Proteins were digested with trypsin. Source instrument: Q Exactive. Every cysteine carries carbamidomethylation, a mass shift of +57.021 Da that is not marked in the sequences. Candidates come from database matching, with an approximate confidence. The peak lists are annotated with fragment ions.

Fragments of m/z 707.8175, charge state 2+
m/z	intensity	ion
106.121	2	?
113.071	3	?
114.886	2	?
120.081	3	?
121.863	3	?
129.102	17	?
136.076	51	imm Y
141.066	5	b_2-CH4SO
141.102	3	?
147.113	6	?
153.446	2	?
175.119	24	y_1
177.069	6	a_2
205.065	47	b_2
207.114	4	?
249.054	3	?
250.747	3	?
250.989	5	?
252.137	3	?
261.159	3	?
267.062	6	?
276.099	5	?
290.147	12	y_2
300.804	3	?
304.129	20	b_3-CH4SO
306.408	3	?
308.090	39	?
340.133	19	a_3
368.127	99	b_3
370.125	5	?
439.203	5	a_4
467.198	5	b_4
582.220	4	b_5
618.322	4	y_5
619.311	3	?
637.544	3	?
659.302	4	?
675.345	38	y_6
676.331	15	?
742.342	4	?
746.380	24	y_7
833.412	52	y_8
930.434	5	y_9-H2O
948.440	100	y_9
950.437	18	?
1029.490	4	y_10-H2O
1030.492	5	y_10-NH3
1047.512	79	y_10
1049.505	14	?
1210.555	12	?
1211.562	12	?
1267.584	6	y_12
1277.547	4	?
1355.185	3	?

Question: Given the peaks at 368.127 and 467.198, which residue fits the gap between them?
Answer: They sit 99.071 apart, and that matches valine (V) (residue mass 99.068).

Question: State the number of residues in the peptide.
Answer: Residues: 13.

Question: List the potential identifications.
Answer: M[+15.9949]GYVDSAGTNIDR, 99%

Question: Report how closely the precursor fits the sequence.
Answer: Expected m/z 707.8170; deviation +0.7 ppm.